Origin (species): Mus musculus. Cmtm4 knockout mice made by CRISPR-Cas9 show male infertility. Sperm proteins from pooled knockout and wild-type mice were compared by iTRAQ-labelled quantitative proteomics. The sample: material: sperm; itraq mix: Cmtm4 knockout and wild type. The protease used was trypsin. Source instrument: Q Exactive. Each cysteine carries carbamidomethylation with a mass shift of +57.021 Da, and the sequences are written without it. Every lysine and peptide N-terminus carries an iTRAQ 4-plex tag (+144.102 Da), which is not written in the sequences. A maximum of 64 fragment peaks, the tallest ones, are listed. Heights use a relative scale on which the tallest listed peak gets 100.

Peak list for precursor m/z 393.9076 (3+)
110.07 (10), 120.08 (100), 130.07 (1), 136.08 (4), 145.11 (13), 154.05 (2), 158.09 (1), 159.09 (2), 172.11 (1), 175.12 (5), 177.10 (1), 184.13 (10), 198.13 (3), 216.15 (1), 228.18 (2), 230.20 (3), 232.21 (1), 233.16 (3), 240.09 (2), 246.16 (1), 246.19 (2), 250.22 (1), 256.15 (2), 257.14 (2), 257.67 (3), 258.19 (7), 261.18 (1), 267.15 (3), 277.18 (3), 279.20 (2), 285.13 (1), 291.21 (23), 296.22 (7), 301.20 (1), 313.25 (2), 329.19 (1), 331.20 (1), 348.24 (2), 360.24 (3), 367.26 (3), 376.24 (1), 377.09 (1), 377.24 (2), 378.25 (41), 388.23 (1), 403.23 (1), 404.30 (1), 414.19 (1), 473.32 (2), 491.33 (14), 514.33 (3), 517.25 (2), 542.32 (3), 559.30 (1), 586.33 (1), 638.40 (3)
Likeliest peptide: IHFFLSK (very high, 98%)
Chemical formula: C53[13C]6H90N12[15N]2O11
Precursor mass error: -3.9 ppm
Share of listed intensity explained: 74%
Cleavages seen: 6 of 6
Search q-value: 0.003
Protein: Protein DEK (Dek, Q7TNV0)
Taxon: Mus musculus
Ions assigned: 110.07 (immonium H) | 120.08 (immonium F) | 145.11 (whole tag) | 198.13 (b2^2) | 230.20 (a1) | 257.14 (int. HF-CO) | 258.19 (b1) | 285.13 (int. HF) | 291.21 (y1) | 360.24 (y2-H2O) | 367.26 (a2) | 377.24 (b2-H2O) | 378.25 (y2) | 388.23 (parent-NH3^3) | 473.32 (y3-H2O) | 491.33 (y3) | 514.33 (a3) | 542.32 (b3) | 638.40 (y4)